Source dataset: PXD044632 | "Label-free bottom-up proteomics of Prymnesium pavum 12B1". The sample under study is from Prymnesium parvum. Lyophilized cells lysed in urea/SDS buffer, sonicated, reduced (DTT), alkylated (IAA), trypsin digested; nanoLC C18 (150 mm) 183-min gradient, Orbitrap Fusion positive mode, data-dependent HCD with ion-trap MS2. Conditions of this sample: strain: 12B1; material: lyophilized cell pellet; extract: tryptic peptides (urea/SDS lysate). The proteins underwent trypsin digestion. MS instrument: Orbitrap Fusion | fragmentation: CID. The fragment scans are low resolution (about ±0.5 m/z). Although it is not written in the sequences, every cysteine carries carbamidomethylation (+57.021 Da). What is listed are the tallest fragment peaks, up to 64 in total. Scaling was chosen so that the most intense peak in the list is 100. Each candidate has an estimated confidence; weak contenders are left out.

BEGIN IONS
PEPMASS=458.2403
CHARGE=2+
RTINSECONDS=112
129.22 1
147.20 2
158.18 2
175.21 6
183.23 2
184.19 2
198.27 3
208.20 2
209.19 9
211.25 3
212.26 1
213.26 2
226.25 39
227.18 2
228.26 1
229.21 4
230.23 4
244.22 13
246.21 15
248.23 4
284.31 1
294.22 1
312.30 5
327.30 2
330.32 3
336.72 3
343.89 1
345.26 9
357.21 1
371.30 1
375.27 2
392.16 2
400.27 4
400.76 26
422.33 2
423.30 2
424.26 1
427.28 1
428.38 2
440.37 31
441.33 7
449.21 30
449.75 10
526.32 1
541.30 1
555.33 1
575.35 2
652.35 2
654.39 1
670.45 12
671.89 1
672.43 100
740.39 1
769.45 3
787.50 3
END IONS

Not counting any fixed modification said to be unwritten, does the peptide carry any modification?
No, there is none to report.

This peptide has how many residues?
Length: 8 residues.

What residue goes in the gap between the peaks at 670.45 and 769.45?
The gap amounts to 99.00; the matching residue is valine (V) at residue mass 99.07.

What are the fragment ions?
  147.20 y1+ +K
  246.21 y2+ +V
  575.35 y5+ +AEE
  672.43 y6+ +P
  336.72 y6++
  400.76 y7++ +K
  244.22 b2+ +DK
  670.45 b6+
  769.45 b7+ +V
  229.21 y2-NH3+
  226.25 b2-H2O+
  449.21 precursor-H2O++

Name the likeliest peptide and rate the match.
DKPAEEVK
Certainty: 99%

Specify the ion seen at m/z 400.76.
The peak at m/z 400.76 comes from y7++, that is, the last 7 residues (KPAEEVK), charge 2+.

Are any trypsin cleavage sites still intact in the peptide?
It has none.